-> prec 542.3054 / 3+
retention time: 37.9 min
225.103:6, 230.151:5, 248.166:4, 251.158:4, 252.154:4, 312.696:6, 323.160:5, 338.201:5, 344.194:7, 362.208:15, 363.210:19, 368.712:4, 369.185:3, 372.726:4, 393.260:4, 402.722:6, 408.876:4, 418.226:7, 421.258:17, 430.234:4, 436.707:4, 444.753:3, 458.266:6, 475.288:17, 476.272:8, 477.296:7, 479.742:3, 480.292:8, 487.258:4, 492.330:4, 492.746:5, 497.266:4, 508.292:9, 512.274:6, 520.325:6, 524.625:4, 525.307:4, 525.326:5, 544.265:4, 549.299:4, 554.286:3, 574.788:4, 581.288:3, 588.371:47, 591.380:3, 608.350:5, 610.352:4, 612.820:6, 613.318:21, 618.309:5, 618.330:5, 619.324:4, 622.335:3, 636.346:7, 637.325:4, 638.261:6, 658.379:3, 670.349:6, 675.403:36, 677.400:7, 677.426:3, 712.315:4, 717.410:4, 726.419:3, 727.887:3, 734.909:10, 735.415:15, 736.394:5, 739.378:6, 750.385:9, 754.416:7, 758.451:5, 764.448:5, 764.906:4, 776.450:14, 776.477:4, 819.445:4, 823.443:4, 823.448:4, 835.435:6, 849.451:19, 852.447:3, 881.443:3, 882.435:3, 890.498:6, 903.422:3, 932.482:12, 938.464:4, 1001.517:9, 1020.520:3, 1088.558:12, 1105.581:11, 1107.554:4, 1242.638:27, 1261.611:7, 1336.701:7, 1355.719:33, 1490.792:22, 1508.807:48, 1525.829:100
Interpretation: VGLLHSQNTSLINTK
Est. probability: 50%
Other contenders: VGLLHSQNTSLLNTK 50%
Precursor neutral mass: 1623.894 Da
Assigned peaks under the best match:
* 230.151 = y2-18
* 338.201 = y6^2
* 344.194 = y3-18
* 362.208 = y3
* 421.258 = int. GLLH
* 458.266 = y4-17
* 475.288 = y4
* 492.330 = a5
* 520.325 = b5
* 588.371 = y5
* 612.820 = y11-18^2
* 613.318 = y11-17^2
* 658.379 = y6-17
* 675.403 = y6
* 717.410 = b7-18
* 734.909 = y13^2
* 735.415 = b7
* 754.416 = y14-18^2
* 776.450 = y7
* 849.451 = b8
* 890.498 = y8
* 932.482 = b9-18
* 1001.517 = y9-17
* 1020.520 = b10-17
* 1088.558 = y10-17
* 1105.581 = y10
* 1242.638 = y11
* 1355.719 = y12
* 1508.807 = y14-17
* 1525.829 = y14

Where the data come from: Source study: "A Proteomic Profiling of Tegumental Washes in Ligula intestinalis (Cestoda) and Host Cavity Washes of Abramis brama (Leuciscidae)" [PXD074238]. Cleavage enzyme: trypsin. Measurements were performed with timsTOF Pro as the instrument.